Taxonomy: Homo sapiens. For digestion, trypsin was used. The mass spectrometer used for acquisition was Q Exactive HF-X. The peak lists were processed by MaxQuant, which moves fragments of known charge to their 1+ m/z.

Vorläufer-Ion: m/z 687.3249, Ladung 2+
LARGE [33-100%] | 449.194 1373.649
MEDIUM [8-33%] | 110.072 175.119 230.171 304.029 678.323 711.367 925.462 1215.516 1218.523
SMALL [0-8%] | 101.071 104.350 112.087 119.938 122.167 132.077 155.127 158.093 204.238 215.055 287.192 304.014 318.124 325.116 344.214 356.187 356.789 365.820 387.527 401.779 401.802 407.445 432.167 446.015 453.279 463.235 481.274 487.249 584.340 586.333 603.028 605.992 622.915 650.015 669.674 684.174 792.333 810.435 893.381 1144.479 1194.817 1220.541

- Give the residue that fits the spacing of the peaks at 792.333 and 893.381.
  The gap is 101.048, which matches threonine (T), residue mass 101.048.

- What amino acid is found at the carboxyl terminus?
  Arginine, i.e. R.

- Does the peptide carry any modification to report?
  Yes. Mods: a TMT 6/10/11-plex tag on the N-terminus and carbamidomethylation on C9.

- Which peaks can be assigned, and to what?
  175.119,y1
449.194,y3
792.333,y6
893.381,y7
287.192,b1
344.214,b2
481.274,b3
711.367,b5
356.187,b5^2
810.435,b6
925.462,b7
463.235,b7^2
158.093,y1-17
318.124,y2-17
432.167,y3-17
453.279,a3
678.323,precursor-18^2
1373.649,precursor
110.072,immonium H
112.087,immonium R-17
230.171,cleaved tag

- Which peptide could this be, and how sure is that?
  [TMT6plex]-GGHTEVDNC[Carbamidomethyl]R (prob. 99%)

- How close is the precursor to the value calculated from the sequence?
  The calculated value is m/z 687.3251, and the resulting error is -0.3 ppm.